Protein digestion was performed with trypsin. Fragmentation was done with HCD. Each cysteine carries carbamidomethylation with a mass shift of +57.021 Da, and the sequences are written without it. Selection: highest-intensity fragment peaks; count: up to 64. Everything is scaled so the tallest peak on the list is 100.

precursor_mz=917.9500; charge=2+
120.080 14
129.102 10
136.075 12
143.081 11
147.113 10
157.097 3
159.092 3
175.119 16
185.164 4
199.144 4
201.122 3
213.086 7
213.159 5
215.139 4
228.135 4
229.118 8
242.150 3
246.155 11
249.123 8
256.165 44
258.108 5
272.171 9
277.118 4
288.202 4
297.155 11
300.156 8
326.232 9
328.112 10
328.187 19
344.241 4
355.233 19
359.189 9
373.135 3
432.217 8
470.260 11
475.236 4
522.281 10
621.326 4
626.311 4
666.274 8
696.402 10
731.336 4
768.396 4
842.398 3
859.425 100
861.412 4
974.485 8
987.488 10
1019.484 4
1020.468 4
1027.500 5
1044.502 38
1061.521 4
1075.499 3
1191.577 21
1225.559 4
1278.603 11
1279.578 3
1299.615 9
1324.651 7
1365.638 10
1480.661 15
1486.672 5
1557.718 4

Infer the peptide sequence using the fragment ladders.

With a charge of 2+, the precursor at m/z 917.9500 amounts to 1833.885 Da as a neutral molecule.

Reading from the C-terminal end, the y series starts at water plus a proton (19.018):
y1 175.119: +156.101 = R
y2 246.155: +71.036 = A
y 432.217: +186.062 = possibly W, or A + D, or E + G (order not shown)
y 859.425: +427.208 = unidentified residues
y 987.488: +128.063 = Q
y 1044.502: +57.014 = G
y 1191.577: +147.075 = F
y 1278.603: +87.026 = S
y 1365.638: +87.035 = S
y 1480.661: +115.023 = D
Subtracting the last y ion from MH+: 354.23 = unidentified residues

The b series is read from the N-terminus and starts from a proton (1.007):
b 143.081: +142.074 = tentatively A + A
b 256.165: +113.084 = L/I
b 355.233: +99.068 = V
b 470.260: +115.027 = D

The steps fix [142.074 Da]LVDSSFGQ[427.208 Da][186.062 Da]AR, where a mass stands for residues that they leave open. L is written for L/I.

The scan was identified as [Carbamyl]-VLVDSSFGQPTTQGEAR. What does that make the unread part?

142.074 = [Carbamyl]-V (calculated 142.074)
427.208 = PTTQ (calculated 427.207)
186.062 = GE (calculated 186.064)
Calculated mass 1833.886 Da; observed 1833.885 Da.

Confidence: very high
What each peak is: 175.119 y1+ +R | 246.155 y2+ +A | 432.217 y4+ +GE | 859.425 y8+ | 987.488 y9+ +Q | 1044.502 y10+ +G | 1191.577 y11+ +F | 1278.603 y12+ +S | 1365.638 y13+ +S | 1480.661 y14+ +D | 143.081 b1+ +[Carbamyl]-V | 256.165 b2+ +L | 355.233 b3+ +V | 470.260 b4+ +D | 842.398 y8-NH3+ | 626.311 b6-H2O+ | 185.164 int LV-CO | 213.159 int LV | 258.108 int GEA | 300.156 int PTT | 328.187 int LVD | 120.080 Imm-F